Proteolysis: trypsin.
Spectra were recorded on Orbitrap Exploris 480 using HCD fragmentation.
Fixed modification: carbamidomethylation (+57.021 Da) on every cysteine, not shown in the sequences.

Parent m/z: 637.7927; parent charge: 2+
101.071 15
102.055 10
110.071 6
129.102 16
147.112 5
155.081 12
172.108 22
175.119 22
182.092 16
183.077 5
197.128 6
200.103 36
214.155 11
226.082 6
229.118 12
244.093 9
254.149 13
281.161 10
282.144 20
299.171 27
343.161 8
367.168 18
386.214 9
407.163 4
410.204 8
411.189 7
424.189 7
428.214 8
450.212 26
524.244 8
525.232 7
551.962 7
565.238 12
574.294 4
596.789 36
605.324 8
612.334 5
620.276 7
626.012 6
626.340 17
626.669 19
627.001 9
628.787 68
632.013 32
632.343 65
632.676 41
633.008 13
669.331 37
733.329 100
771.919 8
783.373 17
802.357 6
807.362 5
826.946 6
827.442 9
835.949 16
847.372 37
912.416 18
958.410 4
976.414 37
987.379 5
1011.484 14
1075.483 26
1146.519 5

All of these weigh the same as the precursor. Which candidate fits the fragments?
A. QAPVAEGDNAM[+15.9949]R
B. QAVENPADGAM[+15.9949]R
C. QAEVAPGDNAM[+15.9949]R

Candidate B. b and y ion matches: 4 for A, 13 for B and 7 for C.

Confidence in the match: secure, 99%
Explained peaks:
y(1) 175.119
y(4) 450.212
y(5) 565.238
y(7) 733.329
y(7)++ 367.168
y(8) 847.372
y(8)++ 424.189
y(9) 976.414
y(10) 1075.483
y(11) 1146.519
b(2) 200.103
b(3) 299.171
b(4) 428.214
y(4)-CH4SO 386.214
y(7)-CH4SO 669.331
y(8)-CH4SO 783.373
y(9)-CH4SO 912.416
y(9)-H2O 958.410
y(10)-CH4SO 1011.484
b(2)-H2O 182.092
b(2)-NH3 183.077
b(3)-H2O 281.161
b(3)-NH3 282.144
b(4)-H2O 410.204
b(4)-NH3 411.189
b(5)-H2O 524.244
b(5)-NH3 525.232
b(8)-H2O 807.362
a(1) 101.071
a(2) 172.108
prec-H2O++ 628.787
internal EN-H2O 226.082
internal VE 229.118
internal EN 244.093
internal VEN 343.161
immonium E 102.055